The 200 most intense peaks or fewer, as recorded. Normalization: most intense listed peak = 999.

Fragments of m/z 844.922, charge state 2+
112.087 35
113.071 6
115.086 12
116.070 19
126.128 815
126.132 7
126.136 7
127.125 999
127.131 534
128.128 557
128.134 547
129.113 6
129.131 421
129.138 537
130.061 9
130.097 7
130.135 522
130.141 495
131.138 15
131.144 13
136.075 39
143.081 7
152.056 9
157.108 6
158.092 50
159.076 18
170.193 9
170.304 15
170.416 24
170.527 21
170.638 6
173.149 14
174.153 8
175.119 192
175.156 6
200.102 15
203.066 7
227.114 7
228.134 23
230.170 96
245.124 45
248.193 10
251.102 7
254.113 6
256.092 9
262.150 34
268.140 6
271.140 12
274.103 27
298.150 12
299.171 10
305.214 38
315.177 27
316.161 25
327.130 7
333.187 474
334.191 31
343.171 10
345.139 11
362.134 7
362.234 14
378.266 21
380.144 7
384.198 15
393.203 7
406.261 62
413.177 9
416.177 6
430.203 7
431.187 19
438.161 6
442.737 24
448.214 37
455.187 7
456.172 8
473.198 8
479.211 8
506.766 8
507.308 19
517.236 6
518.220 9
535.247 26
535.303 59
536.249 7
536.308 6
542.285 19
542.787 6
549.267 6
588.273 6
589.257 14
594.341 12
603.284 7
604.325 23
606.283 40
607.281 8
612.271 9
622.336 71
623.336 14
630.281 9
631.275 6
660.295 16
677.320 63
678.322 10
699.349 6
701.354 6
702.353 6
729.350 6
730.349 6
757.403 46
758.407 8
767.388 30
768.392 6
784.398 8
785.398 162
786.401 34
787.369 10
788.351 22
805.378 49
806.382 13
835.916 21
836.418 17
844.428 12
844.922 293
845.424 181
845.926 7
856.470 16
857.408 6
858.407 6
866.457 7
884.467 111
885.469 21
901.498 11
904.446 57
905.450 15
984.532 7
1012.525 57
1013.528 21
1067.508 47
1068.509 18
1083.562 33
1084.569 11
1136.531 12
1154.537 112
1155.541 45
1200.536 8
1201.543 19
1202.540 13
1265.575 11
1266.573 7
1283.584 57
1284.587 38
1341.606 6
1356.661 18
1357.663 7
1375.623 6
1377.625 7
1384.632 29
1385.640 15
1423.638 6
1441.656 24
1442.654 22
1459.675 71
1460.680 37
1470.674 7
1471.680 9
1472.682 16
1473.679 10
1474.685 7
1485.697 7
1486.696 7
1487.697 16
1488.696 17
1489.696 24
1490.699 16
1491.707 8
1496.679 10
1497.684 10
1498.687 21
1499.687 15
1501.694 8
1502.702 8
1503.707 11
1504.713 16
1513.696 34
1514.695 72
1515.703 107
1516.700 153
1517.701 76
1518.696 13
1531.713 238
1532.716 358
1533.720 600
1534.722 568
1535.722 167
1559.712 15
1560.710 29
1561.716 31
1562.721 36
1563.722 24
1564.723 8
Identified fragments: 175.119 -> y1 +R; 262.150 -> y2 +S; 333.187 -> y3 +A; 448.214 -> y4 +D; 535.247 -> y5 +S; 606.283 -> y6 +A; 677.320 -> y7 +A; 805.378 -> y8 +Q; 904.446 -> y9 +V; 1067.508 -> y10 +Y; 1154.537 -> y11 +S; 1283.584 -> y12 +E; 406.261 -> b1 +(tmtpro)-T; 535.303 -> b2 +E; 622.336 -> b3 +S; 785.398 -> b4 +Y; 884.467 -> b5 +V; 1012.525 -> b6 +Q; 1083.562 -> b7 +A; 1356.661 -> b10 +ASD; 157.108 -> y1-H2O; 158.092 -> y1-NH3; 245.124 -> y2-NH3; 315.177 -> y3-H2O; 316.161 -> y3-NH3; 430.203 -> y4-H2O; 431.187 -> y4-NH3; 517.236 -> y5-H2O; 518.220 -> y5-NH3; 588.273 -> y6-H2O; 589.257 -> y6-NH3; 660.295 -> y7-NH3; 787.369 -> y8-H2O; 788.351 -> y8-NH3; 1136.531 -> y11-H2O; 1265.575 -> y12-H2O; 604.325 -> b3-H2O; 767.388 -> b4-H2O; 866.457 -> b5-H2O; 378.266 -> a1; 507.308 -> a2; 594.341 -> a3; 757.403 -> a4; 856.470 -> a5; 984.532 -> a6; 835.916 -> p-H2O++; 844.922 -> p++; 115.086 -> internal-AA-CO; 143.081 -> internal-AA; 159.076 -> internal-AS; 200.102 -> internal-QA; 203.066 -> internal-SD; 228.134 -> internal-VQ; 251.102 -> internal-SY; 256.092 -> internal-ASD-H2O; 271.140 -> internal-QAA; 274.103 -> internal-ASD; 299.171 -> internal-VQA; 345.139 -> internal-AASD; 362.134 -> internal-ESY-H2O; 380.144 -> internal-ESY; 479.211 -> internal-ESYV; 112.087 -> immonium R-NH3; 129.113 -> immonium R; 136.075 -> immonium Y; 305.214 -> cleaved tag; 126.128 -> tag reporter; 126.132 -> tag reporter; 126.136 -> tag reporter; 127.125 -> tag reporter; 127.131 -> tag reporter; 128.128 -> tag reporter; 128.134 -> tag reporter; 129.131 -> tag reporter; 129.138 -> tag reporter; 130.135 -> tag reporter; 130.141 -> tag reporter; 131.138 -> tag reporter; 131.144 -> tag reporter; 334.191 -> y3 iso1; 536.249 -> y5 iso1; 536.308 -> b2 iso1; 607.281 -> y6 iso1; 623.336 -> b3 iso1; 678.322 -> y7 iso1; 758.407 -> a4 iso1; 768.392 -> b4-H2O iso1; 786.401 -> b4 iso1; 806.382 -> y8 iso1; 836.418 -> p-H2O++ iso1; 845.424 -> p++ iso1; 845.926 -> p++ iso2; 885.469 -> b5 iso1; 905.450 -> y9 iso1; 1013.528 -> b6 iso1; 1068.509 -> y10 iso1; 1084.569 -> b7 iso1; 1155.541 -> y11 iso1; 1266.573 -> y12-H2O iso1; 1284.587 -> y12 iso1; 1357.663 -> b10 iso1
Putative peptide: (tmtpro)-TESYVQAASDASR
Confidence in the match: 99%
Formula: C64[13C]7H114N18[15N]2O27 | Monoisotopic mass: 1687.8338 Da | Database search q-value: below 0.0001 | Protein match: Protein unc-45 homolog B (UNC45B, Q8IWX7) | Precursor neutral mass: 1687.829 Da

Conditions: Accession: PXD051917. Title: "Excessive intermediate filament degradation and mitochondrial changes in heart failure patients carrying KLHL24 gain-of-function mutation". Species: Homo sapiens. Cleavage enzyme: trypsin. The measurements used Orbitrap Exploris 480 as the mass spectrometer and HCD for fragmentation.